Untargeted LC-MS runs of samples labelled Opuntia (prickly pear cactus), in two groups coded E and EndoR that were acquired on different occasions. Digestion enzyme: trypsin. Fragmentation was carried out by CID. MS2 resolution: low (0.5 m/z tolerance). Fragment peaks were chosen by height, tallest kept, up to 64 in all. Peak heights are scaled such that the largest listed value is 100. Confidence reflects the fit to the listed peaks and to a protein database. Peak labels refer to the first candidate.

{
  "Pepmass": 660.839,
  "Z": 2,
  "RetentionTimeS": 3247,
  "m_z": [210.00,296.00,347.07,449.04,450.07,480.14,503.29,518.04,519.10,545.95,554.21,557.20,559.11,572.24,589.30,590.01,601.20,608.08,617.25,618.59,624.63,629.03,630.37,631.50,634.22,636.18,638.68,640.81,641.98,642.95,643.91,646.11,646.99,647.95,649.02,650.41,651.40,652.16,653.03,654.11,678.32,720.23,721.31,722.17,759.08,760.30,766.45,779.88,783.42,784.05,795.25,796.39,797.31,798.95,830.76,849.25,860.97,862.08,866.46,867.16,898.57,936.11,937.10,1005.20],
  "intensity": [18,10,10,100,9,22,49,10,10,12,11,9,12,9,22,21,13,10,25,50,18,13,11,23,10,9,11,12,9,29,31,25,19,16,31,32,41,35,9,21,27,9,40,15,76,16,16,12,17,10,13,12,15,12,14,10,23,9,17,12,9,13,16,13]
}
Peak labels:
- 347.07: y3 +LSK
- 589.30: y5 +EI
- 720.23: y6 +M
- 849.25: y7 +E
- 590.01: y10(2+) +IES
- 601.20: b6
- 651.40: p-18(2+)
Hits:
1. AAIESEMEILSK (fairly high)
PTMs: none